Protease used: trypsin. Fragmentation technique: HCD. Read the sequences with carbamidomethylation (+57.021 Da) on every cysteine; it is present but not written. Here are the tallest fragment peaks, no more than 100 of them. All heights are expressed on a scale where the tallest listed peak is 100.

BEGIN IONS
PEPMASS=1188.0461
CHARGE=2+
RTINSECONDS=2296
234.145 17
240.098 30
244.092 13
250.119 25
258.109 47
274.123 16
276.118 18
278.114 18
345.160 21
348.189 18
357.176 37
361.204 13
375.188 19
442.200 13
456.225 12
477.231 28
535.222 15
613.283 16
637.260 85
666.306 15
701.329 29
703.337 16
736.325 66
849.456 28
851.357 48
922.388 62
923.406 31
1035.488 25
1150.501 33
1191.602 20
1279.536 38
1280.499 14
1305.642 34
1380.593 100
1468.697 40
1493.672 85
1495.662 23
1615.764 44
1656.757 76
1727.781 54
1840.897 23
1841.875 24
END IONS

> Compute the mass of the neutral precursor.
The m/z less the proton mass (1.00728), all multiplied by 2, is 2374.078 Da.

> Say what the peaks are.
  234.145 y2 +SK
  477.231 y4 +NE
  637.260 y5 +C
  736.325 y6 +V
  851.357 y7 +D
  922.388 y8 +A
  1035.488 y9 +I
  1150.501 y10 +D
  1279.536 y11 +E
  1380.593 y12 +T
  1493.672 y13 +L
  1656.757 y14 +Y
  1727.781 y15 +A
  1840.897 y16 +L
  276.118 b3 +SST
  375.188 b4 +V
  535.222 b5 +C
  258.109 b3-18
  357.176 b4-18
  701.329 b7-18
  244.092 internal NE
  274.123 internal CL
  345.160 internal CLA
  348.189 internal LAY

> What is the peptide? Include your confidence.
  SSTVCLAYLTEDIADVCNESK | confident

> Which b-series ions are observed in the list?
b3, b4 and b5.

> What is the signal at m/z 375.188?
The peak at m/z 375.188 is assigned to b4, which represents the first 4 residues (SSTV), charge 1+.